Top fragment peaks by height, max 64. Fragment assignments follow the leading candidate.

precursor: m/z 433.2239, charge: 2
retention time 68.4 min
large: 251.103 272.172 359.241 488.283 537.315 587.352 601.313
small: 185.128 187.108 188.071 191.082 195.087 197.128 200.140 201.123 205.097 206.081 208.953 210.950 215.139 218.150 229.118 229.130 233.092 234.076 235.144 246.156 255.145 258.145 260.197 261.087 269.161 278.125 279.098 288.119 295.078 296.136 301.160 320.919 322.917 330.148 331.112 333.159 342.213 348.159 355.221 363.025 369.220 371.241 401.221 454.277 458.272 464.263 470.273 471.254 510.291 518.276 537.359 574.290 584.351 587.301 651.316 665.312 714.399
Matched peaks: {"y2 +AR": 246.16, "y3 +I": 359.24, "y4 +E": 488.28, "y5 +V": 587.35, "b2 +DY": 279.10, "y2-NH3": 229.13, "y3-NH3": 342.21, "y4-H2O": 470.27, "y4-NH3": 471.25, "b2-H2O": 261.09, "a2": 251.10, "internal-IA": 185.13, "internal-VE": 229.12}
Proposed sequence: DYVEIAR [99%]
Monoisotopic mass: 864.4341 Da; Error: -1.0 ppm; Share of listed intensity explained: 51%; Cleavages seen: 4 of 6; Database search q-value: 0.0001; Protein: Peptidase, M16 family (CT1932, Q8KB59); Organism: Chlorobaculum tepidum; Precursor neutral mass: 864.433 Da; Order not shown by the fragments: D1-Y2, A6-R7
Likely co-fragmented peptide: SIM(ox)M(ox)VPR (2+, m/z 433.22): b2 201.12, y2 272.17, b3 348.16, y3 371.24, y4 518.28, y5 665.31

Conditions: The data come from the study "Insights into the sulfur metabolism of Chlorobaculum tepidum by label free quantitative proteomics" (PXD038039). Biological source: Chlorobaculum tepidum TLS. Sample conditions: material: whole cell lysate; time: 20 hours post incubation. The peptides result from digestion with trypsin. Fragmentation: HCD.